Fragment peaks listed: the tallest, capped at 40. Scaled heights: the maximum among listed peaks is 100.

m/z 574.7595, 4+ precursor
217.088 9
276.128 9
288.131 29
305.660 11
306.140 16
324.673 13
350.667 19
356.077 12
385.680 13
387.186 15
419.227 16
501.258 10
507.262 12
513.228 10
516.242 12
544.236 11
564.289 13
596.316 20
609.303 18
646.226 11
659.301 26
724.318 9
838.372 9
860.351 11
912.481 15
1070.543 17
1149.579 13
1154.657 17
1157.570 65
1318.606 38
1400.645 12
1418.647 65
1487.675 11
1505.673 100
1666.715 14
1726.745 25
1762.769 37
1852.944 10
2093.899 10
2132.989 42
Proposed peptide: FSALDPC[Carbamidomethyl]STC[Carbamidomethyl]SGTGMKPNTHK
Estimated confidence: 99%
Next best: none
Modifications: carbamidomethylation on C7 and carbamidomethylation on C10
Chemical formula: C94H150N28O33S3
Calculated monoisotopic mass: 2295.0082 Da
Error: +0.3 ppm
Explained intensity: 58%
Cleavages seen: 11 of 20
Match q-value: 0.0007
Precursor neutral mass: 2295.009 Da
Matched peaks:
y14 1505.673
y11 1157.570
y13 1418.647
y16 1762.769
b3-H2O 288.131
y12²⁺ 659.301
y5 596.316
y10 1070.543
b4 419.227
b3 306.140
int SALD 387.186
y8 912.481
y13-H2O 1400.645
y9²⁺ 507.262
b5-H2O 516.242
b8-H2O 860.351
y14-H2O 1487.675

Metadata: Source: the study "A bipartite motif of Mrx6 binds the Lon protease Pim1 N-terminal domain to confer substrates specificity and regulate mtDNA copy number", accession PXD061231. The sample was taken from Saccharomyces cerevisiae. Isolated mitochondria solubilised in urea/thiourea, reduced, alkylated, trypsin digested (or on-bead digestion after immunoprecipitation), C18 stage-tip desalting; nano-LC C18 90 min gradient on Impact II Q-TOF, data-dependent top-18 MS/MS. Experimental condition: material: mitochondria. Proteolytic enzyme: trypsin. MS instrument: impact II. Where isotope peaks gave a fragment's charge, it was converted to its singly charged m/z.